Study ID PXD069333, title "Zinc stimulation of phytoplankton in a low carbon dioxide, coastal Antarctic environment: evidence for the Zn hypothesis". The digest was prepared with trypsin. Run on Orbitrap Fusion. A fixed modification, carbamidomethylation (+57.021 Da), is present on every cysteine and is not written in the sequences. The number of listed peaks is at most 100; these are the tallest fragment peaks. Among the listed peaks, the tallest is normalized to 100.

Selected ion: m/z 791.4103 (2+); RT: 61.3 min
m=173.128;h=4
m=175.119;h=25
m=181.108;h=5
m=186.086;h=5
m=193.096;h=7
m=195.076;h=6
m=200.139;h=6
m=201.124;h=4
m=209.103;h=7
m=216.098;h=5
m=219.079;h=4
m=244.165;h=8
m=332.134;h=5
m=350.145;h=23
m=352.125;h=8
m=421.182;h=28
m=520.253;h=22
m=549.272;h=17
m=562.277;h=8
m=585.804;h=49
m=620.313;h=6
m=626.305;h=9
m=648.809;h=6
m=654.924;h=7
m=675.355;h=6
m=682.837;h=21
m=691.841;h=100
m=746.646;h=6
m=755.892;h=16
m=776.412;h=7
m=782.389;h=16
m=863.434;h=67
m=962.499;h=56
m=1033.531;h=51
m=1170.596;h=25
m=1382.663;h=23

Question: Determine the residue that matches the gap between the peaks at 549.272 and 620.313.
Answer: Subtraction gives 71.041, which matches the residue mass of alanine (A) (71.037).

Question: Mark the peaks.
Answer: y1 +R at 175.119, y5 at 562.277, y6 +L at 675.355, y7 +T at 776.412, y8 +S at 863.434, y9 +V at 962.499, y10 +A at 1033.531, y11 +H at 1170.596, y11^2 at 585.804, y13 +PD at 1382.663, y13^2 at 691.841, y14^2 +K at 755.892, b2 +AK at 200.139, b5 +PDH at 549.272, b6 +A at 620.313, y13-18^2 at 682.837, internal LS-28 at 173.128, internal HA-28 at 181.108, internal LS at 201.124, internal HA at 209.103, internal PDH at 350.145, internal PDHA at 421.182, internal PDHAV at 520.253

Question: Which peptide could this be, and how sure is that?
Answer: AKPDHAVSTLSGGWR
Conf.: almost certain
Not ruled out: none

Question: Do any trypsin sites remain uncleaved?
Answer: None.